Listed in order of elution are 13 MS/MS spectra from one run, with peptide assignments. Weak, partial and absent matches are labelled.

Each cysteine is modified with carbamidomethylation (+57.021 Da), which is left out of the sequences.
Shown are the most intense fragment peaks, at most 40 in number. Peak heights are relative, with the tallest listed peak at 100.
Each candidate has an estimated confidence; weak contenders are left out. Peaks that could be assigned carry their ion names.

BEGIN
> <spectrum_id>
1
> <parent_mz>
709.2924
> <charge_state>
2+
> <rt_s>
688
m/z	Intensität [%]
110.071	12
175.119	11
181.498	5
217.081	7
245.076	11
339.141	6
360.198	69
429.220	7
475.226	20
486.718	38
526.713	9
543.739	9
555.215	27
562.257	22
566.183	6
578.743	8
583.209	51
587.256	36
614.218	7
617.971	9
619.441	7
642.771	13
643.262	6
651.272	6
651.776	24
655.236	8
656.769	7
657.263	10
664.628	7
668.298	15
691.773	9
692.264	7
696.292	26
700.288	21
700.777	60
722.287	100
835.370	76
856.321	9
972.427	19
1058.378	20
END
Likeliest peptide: no confident match

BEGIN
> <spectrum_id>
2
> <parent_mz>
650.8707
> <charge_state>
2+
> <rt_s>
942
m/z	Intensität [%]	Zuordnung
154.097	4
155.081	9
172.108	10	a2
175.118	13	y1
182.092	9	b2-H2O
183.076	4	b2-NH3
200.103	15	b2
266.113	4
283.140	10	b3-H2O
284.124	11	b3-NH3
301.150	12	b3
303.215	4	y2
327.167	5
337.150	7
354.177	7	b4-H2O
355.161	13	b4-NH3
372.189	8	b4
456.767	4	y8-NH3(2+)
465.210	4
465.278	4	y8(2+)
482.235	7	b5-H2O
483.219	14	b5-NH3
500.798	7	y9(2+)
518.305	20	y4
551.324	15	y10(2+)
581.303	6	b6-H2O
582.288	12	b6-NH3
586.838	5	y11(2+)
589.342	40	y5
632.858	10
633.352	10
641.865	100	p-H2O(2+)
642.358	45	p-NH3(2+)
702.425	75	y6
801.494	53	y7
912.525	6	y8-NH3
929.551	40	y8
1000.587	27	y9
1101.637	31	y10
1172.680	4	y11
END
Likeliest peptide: QATAQVLASQKR (confident)

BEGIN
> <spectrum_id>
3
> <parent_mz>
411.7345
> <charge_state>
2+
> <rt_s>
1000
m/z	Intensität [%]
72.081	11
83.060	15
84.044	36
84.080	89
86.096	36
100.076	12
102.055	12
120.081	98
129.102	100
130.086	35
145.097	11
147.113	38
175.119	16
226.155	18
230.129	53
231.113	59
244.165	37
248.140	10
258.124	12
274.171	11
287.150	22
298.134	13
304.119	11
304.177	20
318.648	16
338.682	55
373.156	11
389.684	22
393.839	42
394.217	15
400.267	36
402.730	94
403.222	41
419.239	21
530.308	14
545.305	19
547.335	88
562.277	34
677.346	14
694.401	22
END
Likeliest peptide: unassigned

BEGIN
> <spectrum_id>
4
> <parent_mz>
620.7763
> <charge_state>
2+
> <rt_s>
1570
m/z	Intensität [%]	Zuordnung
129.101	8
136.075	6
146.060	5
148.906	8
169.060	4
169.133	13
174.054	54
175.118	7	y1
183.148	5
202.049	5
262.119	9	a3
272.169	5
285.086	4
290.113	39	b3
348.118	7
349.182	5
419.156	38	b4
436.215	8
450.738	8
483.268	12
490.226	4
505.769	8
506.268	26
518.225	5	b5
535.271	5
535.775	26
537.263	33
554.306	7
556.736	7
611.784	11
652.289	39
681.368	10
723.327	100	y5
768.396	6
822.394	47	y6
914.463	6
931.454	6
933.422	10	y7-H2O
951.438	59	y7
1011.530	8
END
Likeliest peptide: MGTEVM[+15.9949]LCQR (probable)

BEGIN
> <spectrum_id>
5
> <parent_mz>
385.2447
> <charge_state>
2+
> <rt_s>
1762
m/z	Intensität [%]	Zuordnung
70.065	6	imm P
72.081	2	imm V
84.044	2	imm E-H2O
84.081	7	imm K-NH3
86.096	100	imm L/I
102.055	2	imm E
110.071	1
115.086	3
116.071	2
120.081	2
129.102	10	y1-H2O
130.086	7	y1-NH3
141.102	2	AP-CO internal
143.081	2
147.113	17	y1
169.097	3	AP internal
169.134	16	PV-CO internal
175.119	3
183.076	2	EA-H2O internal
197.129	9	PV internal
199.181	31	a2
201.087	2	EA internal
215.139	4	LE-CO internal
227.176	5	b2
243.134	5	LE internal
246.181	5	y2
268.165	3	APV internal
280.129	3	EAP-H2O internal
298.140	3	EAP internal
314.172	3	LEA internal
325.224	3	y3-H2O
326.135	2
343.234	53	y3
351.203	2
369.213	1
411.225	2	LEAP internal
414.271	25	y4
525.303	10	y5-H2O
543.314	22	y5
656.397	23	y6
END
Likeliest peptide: ILEAPVK (confident)

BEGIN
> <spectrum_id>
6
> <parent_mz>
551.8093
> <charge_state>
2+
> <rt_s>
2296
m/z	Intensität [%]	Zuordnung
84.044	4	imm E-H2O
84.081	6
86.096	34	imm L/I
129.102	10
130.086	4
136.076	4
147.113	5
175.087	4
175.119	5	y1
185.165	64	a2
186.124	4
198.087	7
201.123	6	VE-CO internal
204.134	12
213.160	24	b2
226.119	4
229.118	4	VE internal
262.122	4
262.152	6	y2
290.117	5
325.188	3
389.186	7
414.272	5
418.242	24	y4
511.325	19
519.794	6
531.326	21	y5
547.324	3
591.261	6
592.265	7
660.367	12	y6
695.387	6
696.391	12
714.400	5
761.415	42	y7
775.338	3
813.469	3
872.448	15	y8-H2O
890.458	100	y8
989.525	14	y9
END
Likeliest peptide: IVETEIGVSR (confident)

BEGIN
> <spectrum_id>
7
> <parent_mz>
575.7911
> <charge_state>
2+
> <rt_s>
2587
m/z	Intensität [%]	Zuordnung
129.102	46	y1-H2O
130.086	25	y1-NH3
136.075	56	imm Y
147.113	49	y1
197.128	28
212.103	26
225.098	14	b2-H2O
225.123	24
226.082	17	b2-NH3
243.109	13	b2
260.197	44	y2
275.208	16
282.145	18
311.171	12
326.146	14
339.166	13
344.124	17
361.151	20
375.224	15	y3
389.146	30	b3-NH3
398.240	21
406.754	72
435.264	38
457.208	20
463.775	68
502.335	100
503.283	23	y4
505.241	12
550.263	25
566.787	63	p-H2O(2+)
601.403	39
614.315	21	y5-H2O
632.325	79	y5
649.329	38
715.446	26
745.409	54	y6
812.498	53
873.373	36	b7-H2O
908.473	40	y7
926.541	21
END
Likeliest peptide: QNYLEQDLK (confident)

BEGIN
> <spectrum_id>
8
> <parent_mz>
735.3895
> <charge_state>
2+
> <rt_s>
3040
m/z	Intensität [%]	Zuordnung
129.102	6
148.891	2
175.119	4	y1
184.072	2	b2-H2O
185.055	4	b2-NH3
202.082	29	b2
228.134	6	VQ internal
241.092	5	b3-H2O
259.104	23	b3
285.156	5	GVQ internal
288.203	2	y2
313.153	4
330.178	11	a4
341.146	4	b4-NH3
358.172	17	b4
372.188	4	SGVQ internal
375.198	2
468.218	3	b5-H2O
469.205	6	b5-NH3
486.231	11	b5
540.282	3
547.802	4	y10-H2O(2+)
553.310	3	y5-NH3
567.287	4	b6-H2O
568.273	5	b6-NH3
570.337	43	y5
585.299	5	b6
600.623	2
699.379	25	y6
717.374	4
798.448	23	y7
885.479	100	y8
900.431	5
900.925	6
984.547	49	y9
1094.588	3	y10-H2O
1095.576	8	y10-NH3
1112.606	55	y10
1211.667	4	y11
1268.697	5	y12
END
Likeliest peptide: NSGVQVSVEPANIR (confident)

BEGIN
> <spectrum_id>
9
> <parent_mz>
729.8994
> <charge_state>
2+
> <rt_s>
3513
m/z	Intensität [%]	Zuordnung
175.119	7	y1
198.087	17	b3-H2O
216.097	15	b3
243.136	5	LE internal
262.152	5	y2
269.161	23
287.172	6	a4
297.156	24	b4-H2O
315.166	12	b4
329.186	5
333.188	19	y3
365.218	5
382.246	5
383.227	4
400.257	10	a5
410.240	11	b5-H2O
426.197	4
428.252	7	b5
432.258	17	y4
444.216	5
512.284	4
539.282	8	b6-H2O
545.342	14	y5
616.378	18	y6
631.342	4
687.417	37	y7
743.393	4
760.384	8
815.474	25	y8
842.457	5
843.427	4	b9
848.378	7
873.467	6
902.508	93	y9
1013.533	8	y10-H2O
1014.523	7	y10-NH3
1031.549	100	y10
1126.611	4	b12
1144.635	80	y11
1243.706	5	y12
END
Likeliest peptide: GGTVLESQAALVASR (confident)

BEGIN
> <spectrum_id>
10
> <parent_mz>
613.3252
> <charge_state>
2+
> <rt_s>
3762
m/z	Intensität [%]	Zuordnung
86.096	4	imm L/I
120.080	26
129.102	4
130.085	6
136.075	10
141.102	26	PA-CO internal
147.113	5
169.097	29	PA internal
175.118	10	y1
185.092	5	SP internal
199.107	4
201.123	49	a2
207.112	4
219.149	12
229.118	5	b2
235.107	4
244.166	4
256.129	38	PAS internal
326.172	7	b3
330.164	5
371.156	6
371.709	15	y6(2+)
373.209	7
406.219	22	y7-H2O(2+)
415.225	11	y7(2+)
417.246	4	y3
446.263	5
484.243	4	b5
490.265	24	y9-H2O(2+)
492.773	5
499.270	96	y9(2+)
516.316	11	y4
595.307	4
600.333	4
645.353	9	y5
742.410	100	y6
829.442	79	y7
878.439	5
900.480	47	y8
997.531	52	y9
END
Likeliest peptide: DLPASPEVLER (confident)

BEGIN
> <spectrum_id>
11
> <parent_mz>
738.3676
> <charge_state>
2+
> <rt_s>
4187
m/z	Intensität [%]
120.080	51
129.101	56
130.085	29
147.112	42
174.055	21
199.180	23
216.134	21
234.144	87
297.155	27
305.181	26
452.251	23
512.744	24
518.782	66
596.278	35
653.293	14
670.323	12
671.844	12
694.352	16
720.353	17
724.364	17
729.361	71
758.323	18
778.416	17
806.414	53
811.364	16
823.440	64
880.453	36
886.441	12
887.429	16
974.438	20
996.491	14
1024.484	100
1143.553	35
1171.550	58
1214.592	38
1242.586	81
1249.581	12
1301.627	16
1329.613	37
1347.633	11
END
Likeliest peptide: unidentified

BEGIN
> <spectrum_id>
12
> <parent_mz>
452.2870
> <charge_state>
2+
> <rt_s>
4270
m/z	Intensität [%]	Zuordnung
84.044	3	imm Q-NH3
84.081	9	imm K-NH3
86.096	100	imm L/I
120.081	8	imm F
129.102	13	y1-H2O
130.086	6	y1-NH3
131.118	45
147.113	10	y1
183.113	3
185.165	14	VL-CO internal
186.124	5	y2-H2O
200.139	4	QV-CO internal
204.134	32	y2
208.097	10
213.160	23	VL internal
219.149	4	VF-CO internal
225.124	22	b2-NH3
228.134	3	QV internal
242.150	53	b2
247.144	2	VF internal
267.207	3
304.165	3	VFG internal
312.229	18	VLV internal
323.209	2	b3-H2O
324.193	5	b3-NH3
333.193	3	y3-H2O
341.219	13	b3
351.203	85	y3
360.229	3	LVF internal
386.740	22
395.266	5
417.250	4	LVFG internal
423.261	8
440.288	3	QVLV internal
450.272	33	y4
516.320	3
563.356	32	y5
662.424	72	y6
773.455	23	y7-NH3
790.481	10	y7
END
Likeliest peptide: LQVLVFGK (confident)

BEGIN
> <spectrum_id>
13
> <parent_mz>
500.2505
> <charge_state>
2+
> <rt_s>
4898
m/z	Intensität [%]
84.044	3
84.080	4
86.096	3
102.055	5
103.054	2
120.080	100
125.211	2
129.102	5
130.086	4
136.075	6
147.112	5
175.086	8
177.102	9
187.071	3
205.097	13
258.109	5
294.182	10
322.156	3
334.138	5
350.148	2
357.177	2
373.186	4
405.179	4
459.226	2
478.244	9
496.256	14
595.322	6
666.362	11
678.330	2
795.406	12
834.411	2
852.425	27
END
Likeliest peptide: not identified

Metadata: In terms of species, the sample is from Lathyrus oleraceus. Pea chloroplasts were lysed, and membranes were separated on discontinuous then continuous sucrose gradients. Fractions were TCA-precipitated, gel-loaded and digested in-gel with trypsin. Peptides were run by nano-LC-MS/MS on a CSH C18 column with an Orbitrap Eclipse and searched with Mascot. Recorded for this sample: material: chloroplast membrane fraction; extract: sucrose gradient membrane fraction, in-gel tryptic digest. The protein sample was treated with trypsin for digestion. Instrument = Orbitrap Eclipse.